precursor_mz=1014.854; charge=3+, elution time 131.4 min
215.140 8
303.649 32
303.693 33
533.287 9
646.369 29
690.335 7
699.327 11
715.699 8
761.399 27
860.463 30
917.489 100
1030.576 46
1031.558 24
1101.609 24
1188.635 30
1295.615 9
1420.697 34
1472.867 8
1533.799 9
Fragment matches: 917.489: y8; 1030.576: y9; 860.463: y7; 1188.635: y11; 646.369: y5; 761.399: y6; 1101.609: y10; 533.287: y4; 1295.615: b12; 1533.799: y14; 215.140: int(TL)
Call: TSSVNKGETLYDTILTMSALGVDIC[Carbamidomethyl]VVR [fairly confident, 90%]
Mods: carbamidomethylation on C25
Formula: C130H220N34O45S2
Theoretical neutral mass: 3041.5413 Da
Bonds covered: 10 of 27
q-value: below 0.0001
Precursor neutral mass: 3041.540 Da
Residues the ladder does not order: T1-D12, T13-I14, L15-M17, C25-R28

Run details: Species of origin: Streptococcus mutans serotype C. Conditions of this sample: material: cytoplasmic membrane; medium: Terleckyj defined medium; genotype: wild type. Cleaved with trypsin. Mass spectrometer used: Q Exactive HF.